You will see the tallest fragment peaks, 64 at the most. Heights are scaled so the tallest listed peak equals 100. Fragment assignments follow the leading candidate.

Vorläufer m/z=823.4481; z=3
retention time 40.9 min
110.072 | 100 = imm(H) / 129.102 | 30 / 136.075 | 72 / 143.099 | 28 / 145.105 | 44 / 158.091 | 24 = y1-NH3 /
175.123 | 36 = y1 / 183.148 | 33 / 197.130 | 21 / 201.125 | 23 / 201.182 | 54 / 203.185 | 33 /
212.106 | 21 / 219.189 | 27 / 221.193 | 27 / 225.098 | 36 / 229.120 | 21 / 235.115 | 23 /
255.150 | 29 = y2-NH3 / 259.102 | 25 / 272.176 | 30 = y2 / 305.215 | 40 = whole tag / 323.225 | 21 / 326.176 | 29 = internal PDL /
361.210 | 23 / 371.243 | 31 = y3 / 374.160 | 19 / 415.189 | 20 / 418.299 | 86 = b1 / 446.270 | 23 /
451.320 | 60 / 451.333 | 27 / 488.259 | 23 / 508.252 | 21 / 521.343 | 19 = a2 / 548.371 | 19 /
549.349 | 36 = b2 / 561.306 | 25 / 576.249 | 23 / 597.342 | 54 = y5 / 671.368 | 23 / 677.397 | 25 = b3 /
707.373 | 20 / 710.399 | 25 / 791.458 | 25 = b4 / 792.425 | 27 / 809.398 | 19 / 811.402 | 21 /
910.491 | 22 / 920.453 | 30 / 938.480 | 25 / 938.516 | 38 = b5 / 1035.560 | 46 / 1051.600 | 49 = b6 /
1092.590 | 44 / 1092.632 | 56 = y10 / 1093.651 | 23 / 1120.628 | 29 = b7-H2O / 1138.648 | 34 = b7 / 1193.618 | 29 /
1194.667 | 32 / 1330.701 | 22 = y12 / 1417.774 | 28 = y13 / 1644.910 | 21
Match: [iTRAQ8plex]-LMQNFLSHTGPDLIPEVPR - firm
Elemental formula: C104[13C]7H178N29[15N]O31S | Precursor mass error: +1.0 ppm | Explained intensity: 40% | Cleavages seen: 12 of 18 | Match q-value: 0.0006 | Protein match: G protein-coupled receptor kinase (GRK6, A0ABI7YAF9) | Residues the ladder does not order: H8-T9, G10-I14, P15-E16

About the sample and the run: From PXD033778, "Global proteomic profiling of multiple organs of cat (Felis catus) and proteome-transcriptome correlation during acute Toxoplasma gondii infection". Organism(s): Felis catus. Recorded for this sample: time: 7 days post-infection. The proteins had been digested by trypsin. Which instrument? TripleTOF 5600.